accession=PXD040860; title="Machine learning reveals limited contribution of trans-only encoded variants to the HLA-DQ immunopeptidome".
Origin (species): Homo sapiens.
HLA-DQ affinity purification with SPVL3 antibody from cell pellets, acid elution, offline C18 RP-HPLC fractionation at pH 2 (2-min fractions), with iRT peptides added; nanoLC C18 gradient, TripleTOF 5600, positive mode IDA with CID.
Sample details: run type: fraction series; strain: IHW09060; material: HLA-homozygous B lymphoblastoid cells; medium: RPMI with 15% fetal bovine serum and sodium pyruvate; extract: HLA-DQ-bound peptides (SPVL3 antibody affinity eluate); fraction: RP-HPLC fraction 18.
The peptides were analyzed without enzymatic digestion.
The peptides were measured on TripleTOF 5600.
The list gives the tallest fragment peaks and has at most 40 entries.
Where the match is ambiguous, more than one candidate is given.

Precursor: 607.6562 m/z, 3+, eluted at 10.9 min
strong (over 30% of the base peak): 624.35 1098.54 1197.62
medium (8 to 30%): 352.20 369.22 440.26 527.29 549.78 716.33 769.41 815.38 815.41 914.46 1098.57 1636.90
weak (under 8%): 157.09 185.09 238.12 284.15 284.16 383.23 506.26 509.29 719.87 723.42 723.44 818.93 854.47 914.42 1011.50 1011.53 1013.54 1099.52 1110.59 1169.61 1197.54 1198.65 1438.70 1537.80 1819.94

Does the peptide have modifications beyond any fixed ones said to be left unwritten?
None to report.

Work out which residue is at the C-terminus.
Arginine (R)

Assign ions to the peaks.
a2 (157.09), b2 (185.09), b3 (284.16), y3-NH3 (352.20), y3 (369.22), b4 (383.23), y4 (440.26), y5-H2O (509.29), y5 (527.29), b10^2 (549.78), y6 (624.35), y13^2 (719.87), y7 (723.42), y14^2 (769.41), b16-NH3^2 (815.41), y15^2 (818.93), b8 (854.47), b10 (1098.54), a11 (1169.61), b11 (1197.62), y13 (1438.70), y14 (1537.80), y15 (1636.90)

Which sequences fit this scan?
SPVVVRTDEDVPSAPPR, near certain

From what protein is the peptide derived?
Receptor-type tyrosine-protein phosphatase S (PTPRS, Q13332), residues 709 to 725.

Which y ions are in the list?
y3, y4, y5, y6, y7, y13, y14 and y15.

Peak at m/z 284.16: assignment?
m/z 284.16 is labelled b3, which refers to the first 3 residues (SPV), charge 1+.

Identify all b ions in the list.
b2, b3, b4, b8, b10 and b11.